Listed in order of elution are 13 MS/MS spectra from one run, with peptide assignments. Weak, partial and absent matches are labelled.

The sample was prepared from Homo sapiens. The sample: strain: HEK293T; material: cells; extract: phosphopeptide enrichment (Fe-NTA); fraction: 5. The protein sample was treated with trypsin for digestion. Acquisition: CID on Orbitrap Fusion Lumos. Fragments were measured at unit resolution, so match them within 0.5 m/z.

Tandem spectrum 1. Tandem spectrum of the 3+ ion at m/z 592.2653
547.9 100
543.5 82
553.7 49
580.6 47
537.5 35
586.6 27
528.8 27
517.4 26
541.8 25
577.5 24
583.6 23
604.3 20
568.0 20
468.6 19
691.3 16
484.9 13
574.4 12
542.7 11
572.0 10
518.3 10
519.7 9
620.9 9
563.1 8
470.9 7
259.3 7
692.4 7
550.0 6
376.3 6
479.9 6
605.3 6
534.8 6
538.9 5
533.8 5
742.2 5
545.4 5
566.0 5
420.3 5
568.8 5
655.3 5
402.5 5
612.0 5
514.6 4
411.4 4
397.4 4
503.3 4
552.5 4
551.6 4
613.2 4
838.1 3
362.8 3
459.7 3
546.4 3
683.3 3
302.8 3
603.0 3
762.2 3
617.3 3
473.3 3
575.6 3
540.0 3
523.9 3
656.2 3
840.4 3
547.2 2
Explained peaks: no ion series assigned
Top candidate: not identified

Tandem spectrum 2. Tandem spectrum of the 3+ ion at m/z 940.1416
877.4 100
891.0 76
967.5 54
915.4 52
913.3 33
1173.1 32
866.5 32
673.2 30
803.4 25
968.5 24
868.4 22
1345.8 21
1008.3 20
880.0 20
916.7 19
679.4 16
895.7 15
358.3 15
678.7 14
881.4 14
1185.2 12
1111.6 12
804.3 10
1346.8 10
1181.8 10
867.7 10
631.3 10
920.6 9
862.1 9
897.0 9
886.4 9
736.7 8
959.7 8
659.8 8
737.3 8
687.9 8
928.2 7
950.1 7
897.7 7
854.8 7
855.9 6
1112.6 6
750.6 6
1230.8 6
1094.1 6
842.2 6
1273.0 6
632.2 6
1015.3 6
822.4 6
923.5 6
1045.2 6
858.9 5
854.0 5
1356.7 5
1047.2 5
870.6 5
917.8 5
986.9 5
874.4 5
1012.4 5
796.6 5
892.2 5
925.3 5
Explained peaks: {"870.6": "y_7", "967.5": "y_8 +P", "659.8": "y_11(2+) +PSS(ph)", "854.0": "y_15(2+)", "959.7": "y_17(2+) +PN", "1008.3": "y_18(2+) +P", "1230.8": "y_22(2+)", "358.3": "b_1 +(tmt)-Q", "803.4": "b_5", "1111.6": "b_8 +PPN", "1345.8": "b_10 +PH", "750.6": "b_12(2+) +PG", "679.4": "y_12-18(2+)", "687.9": "y_13-98(2+)", "796.6": "y_14-18(2+)", "862.1": "y_16-98(2+)", "1181.8": "y_22-98(2+)", "877.4": "b_15-98(2+)", "1045.2": "b_19-98(2+)", "1173.1": "b_22-98(2+) or y_21-18(2+)", "804.3": "b_5 M+1", "968.5": "y_8 M+1", "1112.6": "b_8 M+1", "1346.8": "b_10 M+1"}
Top candidate: (tmt)-QPGYQPPNPHPGPSS(ph)PPAAPASK(tmt) isolated at M+1 [likely, 80%]; or (tmt)-QPGYQPPNPHPGPS(ph)SPPAAPASK(tmt) isolated at M+1 [long shot, 15%]

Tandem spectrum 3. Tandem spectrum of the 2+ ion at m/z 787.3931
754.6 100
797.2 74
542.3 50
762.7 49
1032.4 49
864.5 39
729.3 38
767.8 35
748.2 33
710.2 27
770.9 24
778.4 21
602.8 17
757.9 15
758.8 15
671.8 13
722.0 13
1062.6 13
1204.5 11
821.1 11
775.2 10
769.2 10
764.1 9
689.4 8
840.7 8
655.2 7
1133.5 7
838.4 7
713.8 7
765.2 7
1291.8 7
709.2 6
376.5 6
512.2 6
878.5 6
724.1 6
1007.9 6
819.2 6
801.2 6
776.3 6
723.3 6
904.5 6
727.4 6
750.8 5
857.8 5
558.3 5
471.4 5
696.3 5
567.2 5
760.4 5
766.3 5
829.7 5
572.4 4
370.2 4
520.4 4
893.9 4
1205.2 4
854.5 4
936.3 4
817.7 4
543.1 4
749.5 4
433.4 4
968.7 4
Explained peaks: {"512.2": "y_5", "710.2": "y_7 +PT", "1032.4": "y_11", "471.4": "b_3 +(tmt)-ALG", "542.3": "b_4 +A", "696.3": "b_6 +PG", "864.5": "b_8 +PA", "1062.6": "b_10 +PT", "1133.5": "b_11 +A", "1291.8": "b_13 +AS", "778.4": "precursor-18(2+)", "543.1": "b_4 M+1"}
Top candidate: (tmt)-ALGAPGPAPTAASS(ph)P [near certain, 98%]

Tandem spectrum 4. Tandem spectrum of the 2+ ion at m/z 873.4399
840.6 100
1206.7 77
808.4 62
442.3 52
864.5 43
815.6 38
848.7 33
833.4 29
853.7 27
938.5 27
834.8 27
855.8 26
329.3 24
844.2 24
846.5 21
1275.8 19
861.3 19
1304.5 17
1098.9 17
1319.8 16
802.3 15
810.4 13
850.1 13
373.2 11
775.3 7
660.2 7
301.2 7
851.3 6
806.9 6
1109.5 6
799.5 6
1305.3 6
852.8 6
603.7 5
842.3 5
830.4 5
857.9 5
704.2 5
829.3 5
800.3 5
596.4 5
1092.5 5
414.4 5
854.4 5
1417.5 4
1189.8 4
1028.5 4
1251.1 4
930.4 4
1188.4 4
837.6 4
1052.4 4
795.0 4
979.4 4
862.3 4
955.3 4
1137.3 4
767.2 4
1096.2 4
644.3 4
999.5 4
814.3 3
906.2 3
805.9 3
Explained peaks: {"373.2": "y_3 +PTR", "938.5": "y_8", "1304.5": "y_12", "329.3": "b_1 +(tmt)-V", "442.3": "b_2 +L", "596.4": "b_4 +PG", "808.4": "b_6 +PD", "979.4": "b_8 +GN", "1092.5": "b_9 +I", "1206.7": "b_10 +N", "840.6": "y_8-98", "1052.4": "y_10-98", "1109.5": "y_11-98", "1319.8": "y_13-98", "1189.8": "b_10-17", "1275.8": "b_11-98", "301.2": "a_1", "414.4": "a_2", "837.6": "a_7", "864.5": "precursor-18(2+)", "1305.3": "y_12 M+1"}
Top candidate: (tmt)-VLPGPDGNINS(ph)PTR [near certain, 98%]

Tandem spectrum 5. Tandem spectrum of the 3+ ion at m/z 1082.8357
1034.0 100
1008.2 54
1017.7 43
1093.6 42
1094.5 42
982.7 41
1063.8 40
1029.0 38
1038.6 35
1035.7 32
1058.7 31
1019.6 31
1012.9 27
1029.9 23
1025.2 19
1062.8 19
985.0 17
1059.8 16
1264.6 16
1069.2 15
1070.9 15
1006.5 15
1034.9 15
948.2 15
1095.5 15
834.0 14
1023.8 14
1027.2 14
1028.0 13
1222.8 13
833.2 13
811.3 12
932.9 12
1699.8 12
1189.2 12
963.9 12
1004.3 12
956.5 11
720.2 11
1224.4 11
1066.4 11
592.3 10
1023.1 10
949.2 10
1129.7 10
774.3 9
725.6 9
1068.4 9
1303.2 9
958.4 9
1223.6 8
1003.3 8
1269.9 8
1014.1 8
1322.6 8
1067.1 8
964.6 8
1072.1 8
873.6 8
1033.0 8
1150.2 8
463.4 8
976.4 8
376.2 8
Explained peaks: {"376.2": "y_1 +K(tmt)", "463.4": "y_2 +S", "592.3": "y_3 +E", "720.2": "y_4 +Q", "1093.6": "y_7 +PYL", "1222.8": "y_8 +E", "811.3": "b_5", "774.3": "b_11(2+)", "948.2": "b_14(2+) +SEM", "1012.9": "b_15(2+) +E", "725.6": "b_11-98(2+)", "873.6": "b_13-18(2+)", "963.9": "b_15-98(2+)", "1223.6": "y_8 M+1"}
Top candidate: (tmt)-LPQQDHTTTT(ph)DSEMEEPYLQESK(tmt) isolated at M+1 [long shot, 25%]; or (tmt)-LPQQDHT(ph)TTTDSEMEEPYLQESK(tmt) isolated at M+1 [long shot, 20%]; or (tmt)-LPQQDHTTT(ph)TDSEMEEPYLQESK(tmt) isolated at M+1 [long shot, 20%]; or (tmt)-LPQQDHTT(ph)TTDSEMEEPYLQESK(tmt) isolated at M+1 [long shot, 20%]

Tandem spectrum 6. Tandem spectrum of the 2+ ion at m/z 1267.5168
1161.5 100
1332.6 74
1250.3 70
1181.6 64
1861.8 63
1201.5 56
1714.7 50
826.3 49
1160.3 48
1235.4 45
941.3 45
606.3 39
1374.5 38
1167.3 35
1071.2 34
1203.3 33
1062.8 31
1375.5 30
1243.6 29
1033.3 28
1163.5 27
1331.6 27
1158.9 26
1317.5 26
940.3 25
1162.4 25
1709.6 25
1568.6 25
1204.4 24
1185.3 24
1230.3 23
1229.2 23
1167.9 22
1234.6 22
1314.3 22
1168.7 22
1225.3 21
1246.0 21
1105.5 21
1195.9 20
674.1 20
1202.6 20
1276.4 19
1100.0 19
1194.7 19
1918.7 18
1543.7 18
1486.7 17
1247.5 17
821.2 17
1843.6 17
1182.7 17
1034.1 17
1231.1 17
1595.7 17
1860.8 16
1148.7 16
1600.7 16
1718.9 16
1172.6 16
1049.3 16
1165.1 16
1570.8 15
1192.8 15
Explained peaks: {"674.1": "y_7", "821.2": "y_8 +F", "1049.3": "y_11 +GGN", "1203.3": "y_13 +PG", "1317.5": "y_15 +GG", "1374.5": "y_16 +G", "606.3": "b_4", "826.3": "b_6 +GY", "940.3": "b_7 +N", "1160.3": "b_9 +GY", "1331.6": "b_12 +GGG", "1860.8": "b_18", "1105.5": "y_13-98", "1276.4": "y_16-98", "1204.4": "y_13 M+1", "1375.5": "y_16 M+1"}
Top candidate: (tmt)-GFGDGYNGYGGGPGGGNFGGS(ph)PGYG [very likely, 90%]

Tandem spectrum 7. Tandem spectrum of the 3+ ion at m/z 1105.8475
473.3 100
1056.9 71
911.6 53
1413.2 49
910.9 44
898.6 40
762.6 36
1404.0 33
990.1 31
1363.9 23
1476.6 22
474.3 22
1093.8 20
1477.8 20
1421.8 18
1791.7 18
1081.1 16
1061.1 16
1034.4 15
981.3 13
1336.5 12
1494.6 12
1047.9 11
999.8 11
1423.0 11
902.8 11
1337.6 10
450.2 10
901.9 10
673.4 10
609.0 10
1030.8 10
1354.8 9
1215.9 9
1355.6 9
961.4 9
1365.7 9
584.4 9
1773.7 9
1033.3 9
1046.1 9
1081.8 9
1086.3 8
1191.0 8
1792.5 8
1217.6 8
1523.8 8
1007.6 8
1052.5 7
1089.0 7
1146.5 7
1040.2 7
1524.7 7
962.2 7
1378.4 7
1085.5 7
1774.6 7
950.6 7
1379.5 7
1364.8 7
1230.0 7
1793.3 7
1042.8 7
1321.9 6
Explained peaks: {"473.3": "y_2 +PK(tmt)", "673.4": "y_4 +SL", "898.6": "y_6 +PQ", "999.8": "y_7 +T", "609.0": "y_9(2+) +GC(cam)", "1523.8": "y_12 +GSY", "762.6": "y_12(2+)", "910.9": "y_15(2+) +PTV", "961.4": "y_16(2+) +T", "990.1": "y_17(2+) +G", "1146.5": "y_20(2+) +PSE", "1230.0": "y_21(2+) +S(ph)", "1336.5": "b_10", "1494.6": "b_12 +GT", "1791.7": "b_15 +PTV", "1421.8": "b_25(2+)", "901.9": "y_15-18(2+)", "584.4": "b_4-18", "1476.6": "b_12-18", "474.3": "y_2 M+1", "1337.6": "b_10 M+1", "1477.8": "b_12-18 M+1", "1524.7": "y_12 M+1", "1792.5": "b_15 M+1"}
Top candidate: (tmt)-TASIS(ph)SS(ph)PSEGTPTVGSYGC(cam)TPQSLPK(tmt) isolated at M+1 [long shot, 30%]; or (tmt)-TAS(ph)ISSS(ph)PSEGTPTVGSYGC(cam)TPQSLPK(tmt) isolated at M+1 [long shot, 25%]; or (tmt)-TASISS(ph)S(ph)PSEGTPTVGSYGC(cam)TPQSLPK(tmt) isolated at M+1 [long shot, 15%]; or (tmt)-TASIS(ph)S(ph)SPSEGTPTVGSYGC(cam)TPQSLPK(tmt) isolated at M+1 [long shot, 5%]

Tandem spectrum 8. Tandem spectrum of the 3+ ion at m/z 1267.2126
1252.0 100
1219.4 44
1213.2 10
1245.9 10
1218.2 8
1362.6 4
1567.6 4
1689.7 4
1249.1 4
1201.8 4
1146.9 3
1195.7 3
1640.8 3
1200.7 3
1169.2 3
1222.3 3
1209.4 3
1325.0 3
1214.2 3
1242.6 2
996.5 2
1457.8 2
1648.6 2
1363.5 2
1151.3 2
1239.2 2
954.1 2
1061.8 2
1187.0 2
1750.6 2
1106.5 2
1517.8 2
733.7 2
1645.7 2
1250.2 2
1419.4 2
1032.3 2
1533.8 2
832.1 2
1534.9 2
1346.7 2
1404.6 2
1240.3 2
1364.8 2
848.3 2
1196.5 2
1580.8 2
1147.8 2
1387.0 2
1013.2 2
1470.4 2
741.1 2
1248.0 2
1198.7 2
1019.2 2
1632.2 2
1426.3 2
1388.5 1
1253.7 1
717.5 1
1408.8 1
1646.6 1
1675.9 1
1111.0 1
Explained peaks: {"1567.6": "b_31-18(2+)"}
Top candidate: (tmt)-EPGETAAAAGPEDTDPGPEGSEVGEADGEAEAAAEER isolated at M+2 [toss-up, 60%]

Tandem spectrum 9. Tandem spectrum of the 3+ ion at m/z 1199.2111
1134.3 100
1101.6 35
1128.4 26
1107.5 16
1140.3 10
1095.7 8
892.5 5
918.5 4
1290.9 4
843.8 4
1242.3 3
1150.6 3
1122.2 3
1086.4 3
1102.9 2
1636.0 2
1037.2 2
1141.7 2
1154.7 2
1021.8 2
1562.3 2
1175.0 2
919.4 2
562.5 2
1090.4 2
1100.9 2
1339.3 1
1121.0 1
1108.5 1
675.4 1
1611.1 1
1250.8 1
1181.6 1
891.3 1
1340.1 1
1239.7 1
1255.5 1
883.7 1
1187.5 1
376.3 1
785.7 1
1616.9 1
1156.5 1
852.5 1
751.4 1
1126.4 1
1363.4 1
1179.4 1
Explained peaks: {"918.5": "b_4", "892.5": "b_11(2+)", "1086.4": "b_14(2+) +EEE", "1134.3": "y_16-18(2+)", "1150.6": "y_17-98(2+)", "1290.9": "y_19-98(2+)", "843.8": "b_11-98(2+)", "919.4": "b_4 M+1"}
Top candidate: (tmt)-K(tmt)SEDS(ph)LLRNSDEEES(ph)AS(ph)ESELWK(tmt) [long shot, 35%]; or (tmt)-K(tmt)SEDSLLRNS(ph)DEEES(ph)AS(ph)ESELWK(tmt) [long shot, 25%]; or (tmt)-K(tmt)SEDSLLRNS(ph)DEEES(ph)ASES(ph)ELWK(tmt) [long shot, 15%]; or (tmt)-K(tmt)SEDS(ph)LLRNSDEEES(ph)ASES(ph)ELWK(tmt) [long shot, 5%]

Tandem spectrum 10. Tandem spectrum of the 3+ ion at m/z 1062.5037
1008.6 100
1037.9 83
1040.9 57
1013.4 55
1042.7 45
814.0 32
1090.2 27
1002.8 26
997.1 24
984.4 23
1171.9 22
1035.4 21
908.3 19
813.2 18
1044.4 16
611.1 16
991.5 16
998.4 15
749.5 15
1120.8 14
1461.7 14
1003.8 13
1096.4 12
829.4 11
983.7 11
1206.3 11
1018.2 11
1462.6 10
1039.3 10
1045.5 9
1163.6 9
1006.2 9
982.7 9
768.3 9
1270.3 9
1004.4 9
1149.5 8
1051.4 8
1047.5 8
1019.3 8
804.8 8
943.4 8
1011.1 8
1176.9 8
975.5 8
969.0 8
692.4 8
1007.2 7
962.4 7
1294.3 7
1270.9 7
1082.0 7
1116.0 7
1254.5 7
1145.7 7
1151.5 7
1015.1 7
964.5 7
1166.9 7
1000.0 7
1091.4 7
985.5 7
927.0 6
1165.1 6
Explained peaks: {"1006.2": "y_7", "982.7": "y_15(2+)", "1018.2": "y_16(2+) +A", "1149.5": "b_8", "611.1": "b_9(2+) +A", "749.5": "b_11(2+) +YN", "984.4": "b_15(2+)", "1040.9": "b_16(2+) +L", "1090.2": "b_17(2+) +V", "1171.9": "b_18(2+) +Y", "908.3": "y_7-98", "1461.7": "y_12-98", "1037.9": "y_17-98(2+)", "1145.7": "y_19-98(2+)", "1206.3": "b_19-98(2+)", "1270.3": "b_20-98(2+)", "1007.2": "y_7 M+1"}
Top candidate: (tmt)-NLNIINTHAYNQPEDLVYS(ph)QPEM(ox)R isolated at M+1 [likely, 75%]; or (tmt)-N(deam)LNIINTHAYNQPEDLVYS(ph)QPEM(ox)R [long shot, 10%]; or (tmt)-NLNIIN(deam)THAYNQPEDLVYS(ph)QPEM(ox)R [long shot, 5%]; or (tmt)-NLN(deam)IINTHAYNQPEDLVYS(ph)QPEM(ox)R [long shot, 5%]

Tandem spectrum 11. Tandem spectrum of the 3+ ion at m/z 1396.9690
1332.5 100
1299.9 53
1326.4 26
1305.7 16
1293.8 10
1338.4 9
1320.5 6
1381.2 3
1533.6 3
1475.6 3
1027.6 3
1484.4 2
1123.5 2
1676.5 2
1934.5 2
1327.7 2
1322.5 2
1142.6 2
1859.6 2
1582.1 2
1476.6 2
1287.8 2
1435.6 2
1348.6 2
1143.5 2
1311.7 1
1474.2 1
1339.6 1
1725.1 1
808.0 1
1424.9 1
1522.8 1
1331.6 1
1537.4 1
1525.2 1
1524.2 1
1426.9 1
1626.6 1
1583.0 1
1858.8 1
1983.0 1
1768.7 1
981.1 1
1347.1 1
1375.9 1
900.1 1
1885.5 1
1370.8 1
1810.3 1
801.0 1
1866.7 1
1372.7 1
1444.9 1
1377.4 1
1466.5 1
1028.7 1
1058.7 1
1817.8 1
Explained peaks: no ion series assigned
Top candidate: no reliable match

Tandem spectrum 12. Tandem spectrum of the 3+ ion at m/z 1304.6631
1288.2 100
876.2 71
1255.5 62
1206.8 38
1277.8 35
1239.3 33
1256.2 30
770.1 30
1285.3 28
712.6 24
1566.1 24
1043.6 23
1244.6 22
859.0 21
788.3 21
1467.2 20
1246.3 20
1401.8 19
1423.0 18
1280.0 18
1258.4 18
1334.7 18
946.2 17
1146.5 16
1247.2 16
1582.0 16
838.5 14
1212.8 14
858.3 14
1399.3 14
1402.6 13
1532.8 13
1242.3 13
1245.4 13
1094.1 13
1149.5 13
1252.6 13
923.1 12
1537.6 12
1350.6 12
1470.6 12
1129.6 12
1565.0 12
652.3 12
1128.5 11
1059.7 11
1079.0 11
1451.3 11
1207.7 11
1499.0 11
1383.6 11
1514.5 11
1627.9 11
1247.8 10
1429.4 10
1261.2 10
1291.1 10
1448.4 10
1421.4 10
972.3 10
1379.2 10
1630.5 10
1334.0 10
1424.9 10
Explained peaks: {"652.3": "y_3 +YIK(tmt)", "838.5": "y_5 +AD", "876.2": "y_11(2+)", "1094.1": "y_15(2+)", "1255.5": "y_18(2+) +PEP", "1291.1": "y_19(2+) +A", "1334.7": "y_20(2+) +S", "788.3": "b_6", "972.3": "b_8 +AL", "1146.5": "b_10 +SS", "1401.8": "b_13 +PSA", "1627.9": "b_15 +PE", "1129.6": "b_21(2+)", "1244.6": "b_23(2+) +DD", "1423.0": "b_24(2+) +K(tmt)", "1630.5": "b_28(2+)", "1242.3": "y_19-98(2+)", "1128.5": "b_10-18 or y_28(3+)", "1206.8": "y_18-98(2+) or y_17(2+)", "1383.6": "b_13-18 or y_21(2+)", "1402.6": "b_13 M+1"}
Top candidate: (tmt)-EGLSGDALSSPSAPEPVVGT(ph)PDDK(tmt)LDADYIK(tmt) isolated at M+1 [near certain, 99%]

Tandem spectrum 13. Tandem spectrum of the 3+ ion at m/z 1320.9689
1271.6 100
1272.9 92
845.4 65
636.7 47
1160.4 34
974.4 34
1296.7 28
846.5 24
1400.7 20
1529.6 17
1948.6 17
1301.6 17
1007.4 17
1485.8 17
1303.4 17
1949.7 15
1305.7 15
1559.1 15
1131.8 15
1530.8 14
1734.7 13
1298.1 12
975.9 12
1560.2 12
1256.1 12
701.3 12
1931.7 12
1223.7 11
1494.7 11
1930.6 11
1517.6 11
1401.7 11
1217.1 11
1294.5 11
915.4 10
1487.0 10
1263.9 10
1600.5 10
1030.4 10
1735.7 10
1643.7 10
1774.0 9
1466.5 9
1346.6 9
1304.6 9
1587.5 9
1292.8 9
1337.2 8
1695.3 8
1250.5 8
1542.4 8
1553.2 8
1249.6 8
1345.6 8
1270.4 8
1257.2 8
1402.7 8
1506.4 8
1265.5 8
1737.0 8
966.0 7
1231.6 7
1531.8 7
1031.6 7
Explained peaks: {"845.4": "y_5", "974.4": "y_6 +E", "1271.6": "y_9 +PSL", "636.7": "y_9(2+)", "1400.7": "y_10 +E", "1529.6": "y_11 +E", "1007.4": "y_15(2+)", "1466.5": "y_23(2+)", "915.4": "b_6", "1030.4": "b_7 +D", "1305.7": "b_10 +TSS", "1160.4": "b_18(2+)", "1559.1": "b_25(2+)", "966.0": "b_15-18(2+)", "1296.7": "b_21-98(2+)", "1345.6": "b_21(2+) or b_22-98(2+)", "846.5": "y_5 M+1", "1401.7": "y_10 M+1", "1530.8": "y_11 M+1"}
Top candidate: (tmt)-ETINN(deam)LDTSSSDFT(ph)ILQEIEEPSLEPENEK(tmt) [toss-up, 40%]; or (tmt)-ETIN(deam)NLDTSSSDFT(ph)ILQEIEEPSLEPENEK(tmt) [toss-up, 40%]